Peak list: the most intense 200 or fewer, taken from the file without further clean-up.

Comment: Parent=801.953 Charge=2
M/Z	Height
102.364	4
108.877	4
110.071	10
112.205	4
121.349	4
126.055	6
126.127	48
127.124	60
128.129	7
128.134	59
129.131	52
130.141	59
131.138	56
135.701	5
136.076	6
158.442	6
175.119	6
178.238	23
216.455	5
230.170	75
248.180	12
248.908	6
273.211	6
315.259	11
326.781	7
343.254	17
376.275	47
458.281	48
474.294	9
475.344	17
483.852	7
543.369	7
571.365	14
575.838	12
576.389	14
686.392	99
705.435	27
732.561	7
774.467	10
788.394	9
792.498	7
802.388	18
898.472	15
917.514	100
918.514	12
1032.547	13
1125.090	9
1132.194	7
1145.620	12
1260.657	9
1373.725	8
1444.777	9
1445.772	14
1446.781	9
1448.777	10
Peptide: [+229.1629]-IDIDPDETVK[+229.1629]
Est. probability: 0.99
Runners-up: n/a
Mods: a TMT 6/10/11-plex tag on the N-terminus and a TMT 6/10/11-plex tag on K10
Molecular formula: C65[13C]8H121N13[15N]2O24
Theoretical neutral mass: 1601.8918 Da
Explained intensity: 77%
Bond coverage: 8 of 9
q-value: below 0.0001
From protein: UV excision repair protein RAD23 (RAD23B, A0ABI7WU66)
Position in protein: 15-24
Protein's organism: Felis catus
Neutral mass: 1601.891 Da
Residues whose order the peaks leave open: P5-D6
Assigned peaks:
126.127: tag reporter
127.124: tag reporter
128.129: tag reporter
128.134: tag reporter
129.131: tag reporter
130.141: tag reporter
131.138: tag reporter
230.170: whole tag
315.259: a1
343.254: b1
376.275: y1
458.281: b2
475.344: y2
543.369: a3
571.365: b3
576.389: y3
686.392: b4
705.435: y4
898.472: b6
917.514: y6
918.514: y6 M+1
1032.547: y7
1145.620: y8
1260.657: y9

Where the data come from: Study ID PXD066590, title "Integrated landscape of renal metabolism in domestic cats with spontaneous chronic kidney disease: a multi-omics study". The sample material stems from Felis catus. Conditions of this sample: material: kidney cortex. The digest was prepared with trypsin. Acquired on Orbitrap Fusion Lumos.